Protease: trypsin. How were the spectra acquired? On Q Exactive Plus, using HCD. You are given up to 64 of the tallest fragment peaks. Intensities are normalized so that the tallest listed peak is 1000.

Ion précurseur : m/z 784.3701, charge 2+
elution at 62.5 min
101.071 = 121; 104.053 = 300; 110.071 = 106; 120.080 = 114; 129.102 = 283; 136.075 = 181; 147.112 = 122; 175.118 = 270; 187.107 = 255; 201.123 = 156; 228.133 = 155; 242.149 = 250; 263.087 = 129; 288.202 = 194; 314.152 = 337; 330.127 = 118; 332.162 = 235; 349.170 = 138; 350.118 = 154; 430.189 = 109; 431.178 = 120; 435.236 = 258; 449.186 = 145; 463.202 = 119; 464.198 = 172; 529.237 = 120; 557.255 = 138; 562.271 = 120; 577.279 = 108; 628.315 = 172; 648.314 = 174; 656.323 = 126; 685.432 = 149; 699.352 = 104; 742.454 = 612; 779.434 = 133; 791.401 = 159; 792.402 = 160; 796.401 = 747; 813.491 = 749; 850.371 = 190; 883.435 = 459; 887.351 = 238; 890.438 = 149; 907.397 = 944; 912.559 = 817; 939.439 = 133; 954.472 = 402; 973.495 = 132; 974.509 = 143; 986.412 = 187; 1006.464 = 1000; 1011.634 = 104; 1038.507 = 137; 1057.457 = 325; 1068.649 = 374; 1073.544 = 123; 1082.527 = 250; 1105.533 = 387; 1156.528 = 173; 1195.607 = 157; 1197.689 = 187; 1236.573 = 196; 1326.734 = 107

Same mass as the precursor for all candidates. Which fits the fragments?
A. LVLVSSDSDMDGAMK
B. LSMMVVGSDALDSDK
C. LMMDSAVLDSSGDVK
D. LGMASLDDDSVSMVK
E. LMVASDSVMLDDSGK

Answer: B
How many b and y ions does each candidate match? 1 for A, 14 for B, 1 for C, 1 for D and 1 for E.

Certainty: 99%
Fragment ions: 147.112 y1, 349.170 y3, 464.198 y4, 577.279 y5, 648.314 y6, 850.371 y8, 907.397 y9, 1006.464 y10, 1105.533 y11, 1236.573 y12, 201.123 b2, 332.162 b3, 463.202 b4, 562.271 b5, 129.102 y1-H2O, 314.152 b3-H2O, 350.118 internal SMM, 431.178 internal LDSD, 449.186 internal SMMV, 104.053 M immonium